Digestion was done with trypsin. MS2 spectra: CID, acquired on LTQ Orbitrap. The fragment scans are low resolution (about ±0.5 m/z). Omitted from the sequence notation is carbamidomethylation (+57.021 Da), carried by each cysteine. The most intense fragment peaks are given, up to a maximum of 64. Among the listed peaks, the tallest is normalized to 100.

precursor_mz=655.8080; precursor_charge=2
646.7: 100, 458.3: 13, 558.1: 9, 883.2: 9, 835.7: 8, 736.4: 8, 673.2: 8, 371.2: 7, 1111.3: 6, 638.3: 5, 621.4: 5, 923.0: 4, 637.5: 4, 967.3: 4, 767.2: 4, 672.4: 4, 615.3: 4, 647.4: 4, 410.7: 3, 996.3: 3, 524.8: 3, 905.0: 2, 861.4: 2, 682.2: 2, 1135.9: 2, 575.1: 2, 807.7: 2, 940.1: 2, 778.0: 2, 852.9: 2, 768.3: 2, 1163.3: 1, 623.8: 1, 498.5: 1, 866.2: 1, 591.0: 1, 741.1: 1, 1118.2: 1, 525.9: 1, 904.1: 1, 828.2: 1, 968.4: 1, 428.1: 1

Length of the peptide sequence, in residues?
Peptide length = 11 residues.

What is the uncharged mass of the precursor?
Take the m/z, subtract 1.00728, multiply what remains by 2, and you get 1309.601 Da.

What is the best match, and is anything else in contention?
QADLM[Oxidation]DYSPVR [very high, 99%]

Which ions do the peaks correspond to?
371.2 [y3] | 458.3 [y4] | 621.4 [y5] | 736.4 [y6] | 883.2 [y7] | 996.3 [y8] | 1111.3 [y9] | 575.1 [b5] | 558.1 [b5-NH3] | 672.4 [b6-H2O] | 673.2 [b6-NH3] | 646.7 [parent-H2O++]

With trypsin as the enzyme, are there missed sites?
No missed sites.

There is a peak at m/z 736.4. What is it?
What appears at m/z 736.4 is y6, namely the last 6 residues (DYSPVR), charge 1+.

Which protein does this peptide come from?
Proline--tRNA ligase (proS, A0A2T5I971), residues 19 to 29.